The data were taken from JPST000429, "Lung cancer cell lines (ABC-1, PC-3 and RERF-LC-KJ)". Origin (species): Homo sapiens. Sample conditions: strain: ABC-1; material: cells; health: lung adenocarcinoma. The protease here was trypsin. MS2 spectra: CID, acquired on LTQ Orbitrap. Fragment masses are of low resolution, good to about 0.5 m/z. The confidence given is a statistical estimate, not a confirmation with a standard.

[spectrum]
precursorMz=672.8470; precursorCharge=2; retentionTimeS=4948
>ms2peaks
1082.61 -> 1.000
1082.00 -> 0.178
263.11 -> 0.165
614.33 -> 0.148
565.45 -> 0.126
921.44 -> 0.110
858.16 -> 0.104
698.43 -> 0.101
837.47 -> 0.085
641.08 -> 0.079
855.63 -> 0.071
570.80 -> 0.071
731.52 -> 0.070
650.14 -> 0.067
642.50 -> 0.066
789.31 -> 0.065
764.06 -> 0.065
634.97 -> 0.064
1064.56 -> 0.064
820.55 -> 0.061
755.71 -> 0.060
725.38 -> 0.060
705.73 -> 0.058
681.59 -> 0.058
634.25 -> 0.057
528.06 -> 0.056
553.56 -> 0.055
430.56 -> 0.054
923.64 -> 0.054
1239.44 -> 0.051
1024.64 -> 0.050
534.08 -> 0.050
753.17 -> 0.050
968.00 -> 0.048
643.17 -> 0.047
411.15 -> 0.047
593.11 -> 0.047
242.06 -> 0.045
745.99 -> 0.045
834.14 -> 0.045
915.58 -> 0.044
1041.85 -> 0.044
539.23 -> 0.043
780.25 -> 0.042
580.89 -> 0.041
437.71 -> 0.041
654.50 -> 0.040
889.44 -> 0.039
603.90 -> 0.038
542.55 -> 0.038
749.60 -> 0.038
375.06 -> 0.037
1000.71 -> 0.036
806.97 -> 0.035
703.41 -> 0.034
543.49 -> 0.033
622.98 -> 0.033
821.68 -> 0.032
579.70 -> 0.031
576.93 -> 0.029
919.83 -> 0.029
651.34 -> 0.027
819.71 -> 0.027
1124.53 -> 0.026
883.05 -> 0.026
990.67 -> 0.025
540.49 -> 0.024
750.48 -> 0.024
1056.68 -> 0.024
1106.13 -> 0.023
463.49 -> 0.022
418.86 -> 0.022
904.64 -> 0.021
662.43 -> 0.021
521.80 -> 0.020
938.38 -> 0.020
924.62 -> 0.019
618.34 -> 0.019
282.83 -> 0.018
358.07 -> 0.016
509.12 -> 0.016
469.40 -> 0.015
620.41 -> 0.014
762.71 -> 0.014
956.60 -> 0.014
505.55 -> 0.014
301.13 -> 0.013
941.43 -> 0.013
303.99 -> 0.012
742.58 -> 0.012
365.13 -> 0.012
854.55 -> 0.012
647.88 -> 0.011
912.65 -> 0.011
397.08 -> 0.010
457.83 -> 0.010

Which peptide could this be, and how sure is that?
1. GGGEELAQLAGVPF	99%

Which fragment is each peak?
263.11	y2
731.52	y7
915.58	y9
614.33	b7
1082.61	b12
725.38	b8-17
837.47	b9-18
1064.56	b12-18

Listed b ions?
b7 and b12.

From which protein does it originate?
Cytosolic Fe-S cluster assembly factor NUBP2 (NUBP2, Q9Y5Y2), residues 209 to 222.

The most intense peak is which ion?
The m/z 1082.61 peak is b12, meaning the first 12 residues (GGGEELAQLAGV), charge 1+.

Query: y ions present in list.
y2, y7 and y9.